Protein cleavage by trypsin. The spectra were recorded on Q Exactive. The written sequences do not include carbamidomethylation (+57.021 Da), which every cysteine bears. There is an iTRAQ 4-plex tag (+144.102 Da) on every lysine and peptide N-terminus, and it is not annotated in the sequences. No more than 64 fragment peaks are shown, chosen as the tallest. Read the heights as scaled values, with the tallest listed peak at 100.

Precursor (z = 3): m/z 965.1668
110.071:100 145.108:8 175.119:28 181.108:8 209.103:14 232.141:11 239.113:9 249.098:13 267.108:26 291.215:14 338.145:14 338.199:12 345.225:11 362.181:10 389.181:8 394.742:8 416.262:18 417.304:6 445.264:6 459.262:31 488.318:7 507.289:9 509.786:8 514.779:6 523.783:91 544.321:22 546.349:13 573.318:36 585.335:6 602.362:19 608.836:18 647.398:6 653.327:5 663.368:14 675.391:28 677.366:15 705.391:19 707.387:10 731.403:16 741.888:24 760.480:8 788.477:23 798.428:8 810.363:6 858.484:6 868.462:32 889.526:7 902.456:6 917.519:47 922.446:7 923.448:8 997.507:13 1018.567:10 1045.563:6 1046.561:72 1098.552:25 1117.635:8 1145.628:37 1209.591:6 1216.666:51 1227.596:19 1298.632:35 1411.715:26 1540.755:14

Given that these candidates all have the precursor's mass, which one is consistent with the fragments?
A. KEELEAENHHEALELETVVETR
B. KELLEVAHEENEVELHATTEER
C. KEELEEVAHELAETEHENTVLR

Answer: C

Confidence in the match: 99%
Identified fragments: immonium H at 110.07 | whole tag at 145.11 | y(1) at 175.12 | AH-CO internal at 181.11 | AH internal at 209.10 | HE-CO internal at 239.11 | HE-H2O internal at 249.10 | HE internal at 267.11 | AHE internal at 338.15 | b(3)^2+ at 338.20 | b(4)^2+ at 394.74 | b(1) at 417.30 | b(5)^2+ at 459.26 | y(4) at 488.32 | b(6)-H2O^2+ at 514.78 | b(6)^2+ at 523.78 | b(2) at 546.35 | b(7)^2+ at 573.32 | y(5)-NH3 at 585.34 | y(5) at 602.36 | b(8)^2+ at 608.84 | a(3) at 647.40 | b(3) at 675.39 | b(9)^2+ at 677.37 | y(6) at 731.40 | b(10)^2+ at 741.89 | a(4) at 760.48 | b(4) at 788.48 | b(11)^2+ at 798.43 | y(7) at 868.46 | a(5) at 889.53 | b(5) at 917.52 | y(8) at 997.51 | a(6) at 1018.57 | b(6) at 1046.56 | y(9) at 1098.55 | a(7) at 1117.64 | b(7) at 1145.63 | y(10)-H2O at 1209.59 | b(8) at 1216.67 | y(10) at 1227.60 | y(11) at 1298.63 | y(12) at 1411.72 | y(13) at 1540.76